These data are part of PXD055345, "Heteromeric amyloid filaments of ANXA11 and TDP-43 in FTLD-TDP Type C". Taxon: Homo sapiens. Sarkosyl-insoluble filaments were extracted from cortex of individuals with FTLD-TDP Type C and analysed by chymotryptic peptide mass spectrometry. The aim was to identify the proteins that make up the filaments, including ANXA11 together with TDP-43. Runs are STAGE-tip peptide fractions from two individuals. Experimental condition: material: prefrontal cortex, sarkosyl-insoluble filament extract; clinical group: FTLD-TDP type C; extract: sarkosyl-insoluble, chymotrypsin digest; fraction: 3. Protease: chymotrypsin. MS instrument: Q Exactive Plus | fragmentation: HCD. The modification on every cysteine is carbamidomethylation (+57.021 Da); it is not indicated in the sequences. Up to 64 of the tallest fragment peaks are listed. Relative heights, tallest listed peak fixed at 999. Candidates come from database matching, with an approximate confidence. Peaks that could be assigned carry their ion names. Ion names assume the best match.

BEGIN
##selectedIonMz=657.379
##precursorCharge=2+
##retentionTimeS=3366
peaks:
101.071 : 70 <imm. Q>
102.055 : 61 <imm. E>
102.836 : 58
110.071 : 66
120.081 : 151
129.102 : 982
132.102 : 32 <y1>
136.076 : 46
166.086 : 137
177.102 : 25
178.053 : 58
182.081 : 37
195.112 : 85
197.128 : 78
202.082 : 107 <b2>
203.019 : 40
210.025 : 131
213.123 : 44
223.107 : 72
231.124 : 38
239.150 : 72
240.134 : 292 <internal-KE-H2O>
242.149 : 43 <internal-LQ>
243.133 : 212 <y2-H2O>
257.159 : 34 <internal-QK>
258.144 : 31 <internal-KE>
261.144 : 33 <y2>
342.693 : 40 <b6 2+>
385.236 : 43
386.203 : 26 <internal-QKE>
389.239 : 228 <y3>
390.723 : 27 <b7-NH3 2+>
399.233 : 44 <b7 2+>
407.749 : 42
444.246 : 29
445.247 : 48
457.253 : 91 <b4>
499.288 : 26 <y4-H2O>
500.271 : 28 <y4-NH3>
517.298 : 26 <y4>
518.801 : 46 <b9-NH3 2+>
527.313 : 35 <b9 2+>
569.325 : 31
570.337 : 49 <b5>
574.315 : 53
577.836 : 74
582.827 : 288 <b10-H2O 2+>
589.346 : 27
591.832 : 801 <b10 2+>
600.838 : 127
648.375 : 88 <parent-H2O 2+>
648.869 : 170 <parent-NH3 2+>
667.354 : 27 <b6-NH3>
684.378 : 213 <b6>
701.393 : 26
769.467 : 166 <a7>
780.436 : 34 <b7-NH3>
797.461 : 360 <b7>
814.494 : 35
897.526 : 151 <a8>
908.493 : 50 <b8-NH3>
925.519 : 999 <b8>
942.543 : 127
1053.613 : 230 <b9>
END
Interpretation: SNVRINLQKEI [very high, 99%]
Mods: none | Formula: C56H100N18O18 | Calculated mass: 1312.7463 Da | Organism: Homo sapiens | Order not fixed by the main ion series: S1-N2, V3-R4